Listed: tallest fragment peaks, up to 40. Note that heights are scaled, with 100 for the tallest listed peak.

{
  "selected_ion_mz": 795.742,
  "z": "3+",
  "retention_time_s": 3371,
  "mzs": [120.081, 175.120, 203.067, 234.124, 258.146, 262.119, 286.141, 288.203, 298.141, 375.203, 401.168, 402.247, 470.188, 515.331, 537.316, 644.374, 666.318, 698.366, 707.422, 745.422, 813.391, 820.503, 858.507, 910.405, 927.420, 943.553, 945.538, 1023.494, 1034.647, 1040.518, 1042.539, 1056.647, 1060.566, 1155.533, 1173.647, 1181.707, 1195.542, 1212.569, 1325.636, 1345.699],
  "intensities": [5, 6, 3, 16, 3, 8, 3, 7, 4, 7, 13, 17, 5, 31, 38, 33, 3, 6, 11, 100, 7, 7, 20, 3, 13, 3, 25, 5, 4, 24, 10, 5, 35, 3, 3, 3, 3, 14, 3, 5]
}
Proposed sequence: NFLSHVDNLN[Deamidated]GLDSLTELNLR - very high
Theoretical neutral mass: 2384.1972 Da; Matched intensity: 77%; Bonds covered: 15 of 20; From protein: Leucine-rich repeat-containing protein 49 (LRRC49, Q8IUZ0); Taxon: Homo sapiens; Measured neutral mass: 2384.204 Da; Order not shown by the fragments: N1-F2, S4-V6, N8-L9, N10-G11
Fragment matches: {"imm. F": 120.081, "y1": 175.120, "DS internal": 203.067, "a2": 234.124, "b2": 262.119, "LN[Deamidated]G internal": 286.141, "y2": 288.203, "b3": 375.203, "N[Deamidated]GLD internal": 401.168, "y3": 402.247, "y4": 515.331, "y5": 644.374, "b6": 698.366, "y6": 745.422, "b7": 813.391, "y7": 858.507, "b8-NH3": 910.405, "y8": 945.538, "b9-NH3": 1023.494, "b9": 1040.518, "y9": 1060.566, "y10": 1173.647, "b11-NH3": 1195.542, "b11": 1212.569, "y12": 1345.699}

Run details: In terms of species, the sample is from Homo sapiens. Digested with trypsin. Peptide fragmentation: HCD.